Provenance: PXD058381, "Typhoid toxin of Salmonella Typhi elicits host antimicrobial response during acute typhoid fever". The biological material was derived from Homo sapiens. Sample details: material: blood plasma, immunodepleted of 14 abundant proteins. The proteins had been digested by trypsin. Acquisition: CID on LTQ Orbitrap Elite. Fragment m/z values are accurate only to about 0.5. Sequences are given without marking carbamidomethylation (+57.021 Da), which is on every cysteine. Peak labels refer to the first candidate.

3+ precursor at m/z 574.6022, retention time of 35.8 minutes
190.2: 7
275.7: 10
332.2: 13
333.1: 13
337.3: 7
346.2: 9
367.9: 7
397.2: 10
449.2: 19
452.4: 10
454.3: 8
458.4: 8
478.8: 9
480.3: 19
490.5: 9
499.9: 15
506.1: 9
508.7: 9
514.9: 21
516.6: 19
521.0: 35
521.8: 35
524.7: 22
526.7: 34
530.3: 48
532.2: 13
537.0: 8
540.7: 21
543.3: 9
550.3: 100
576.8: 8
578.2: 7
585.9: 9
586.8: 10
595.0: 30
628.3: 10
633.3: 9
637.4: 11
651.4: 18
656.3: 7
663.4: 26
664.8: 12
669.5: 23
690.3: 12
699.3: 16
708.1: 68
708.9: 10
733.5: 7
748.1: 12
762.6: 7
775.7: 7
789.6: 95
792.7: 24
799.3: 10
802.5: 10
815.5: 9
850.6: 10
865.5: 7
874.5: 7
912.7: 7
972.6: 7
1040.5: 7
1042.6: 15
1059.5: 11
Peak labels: 550.3 [y4]; 789.6 [y13^2]; 708.1 [y12^2]; 530.3 [b10^2]; 595.0 [y10^2]; 663.4 [y5]; 449.2 [y3]; 651.4 [y11^2]; 332.2 [y5^2]; 532.2 [y4-18]; 637.4 [b12^2]; 1059.5 [b10]; 586.8 [b11^2]; 275.7 [y4^2]; 815.5 [b8]; 454.3 [y7^2]
Shortlist:
  SGYLLHGSN[+0.9840]EITCNR - 95%
Modifications: deamidation on N9
Molecular formula: C71H112N22O26S
Theoretical neutral mass: 1720.7839 Da
Intensity explained: 45%
Source protein: Coagulation factor XIII B chain (F13B, P05160)
Protein positions: 366-380
Protein's organism: Homo sapiens